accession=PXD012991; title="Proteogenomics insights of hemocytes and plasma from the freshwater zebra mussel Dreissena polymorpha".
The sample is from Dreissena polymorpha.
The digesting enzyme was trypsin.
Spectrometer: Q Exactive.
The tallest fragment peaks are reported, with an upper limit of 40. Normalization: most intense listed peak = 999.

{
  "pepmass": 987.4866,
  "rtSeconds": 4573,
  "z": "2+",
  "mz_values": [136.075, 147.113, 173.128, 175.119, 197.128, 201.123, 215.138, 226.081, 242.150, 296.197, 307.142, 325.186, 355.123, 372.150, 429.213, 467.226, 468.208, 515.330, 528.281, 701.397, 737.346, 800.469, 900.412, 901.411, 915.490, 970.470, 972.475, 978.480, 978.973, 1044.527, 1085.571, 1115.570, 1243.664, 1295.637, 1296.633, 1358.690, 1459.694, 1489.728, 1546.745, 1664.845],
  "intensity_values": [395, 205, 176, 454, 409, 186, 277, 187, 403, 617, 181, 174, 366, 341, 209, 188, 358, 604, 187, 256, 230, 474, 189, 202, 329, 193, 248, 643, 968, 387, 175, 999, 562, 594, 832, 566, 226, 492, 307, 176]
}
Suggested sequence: QNELMDKAEDVADQVLR [secure]
Backbone bonds with an ion: 11 of 16; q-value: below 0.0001; Source protein: Surfeit locus protein 4 (DPMN_049059, A0A9D4DCS6); Protein positions: 4-20
Fragment annotation: y1 = 175.12 | b2-NH3 = 226.08 | b3-NH3 = 355.12 | b3 = 372.15 | b4-H2O = 467.23 | b4-NH3 = 468.21 | y4 = 515.33 | y6 = 701.40 | y7 = 800.47 | y8 = 915.49 | parent-H2O²⁺ = 978.48 | parent-NH3²⁺ = 978.97 | y9 = 1044.53 | y10 = 1115.57 | y11 = 1243.66 | y12 = 1358.69 | y13 = 1489.73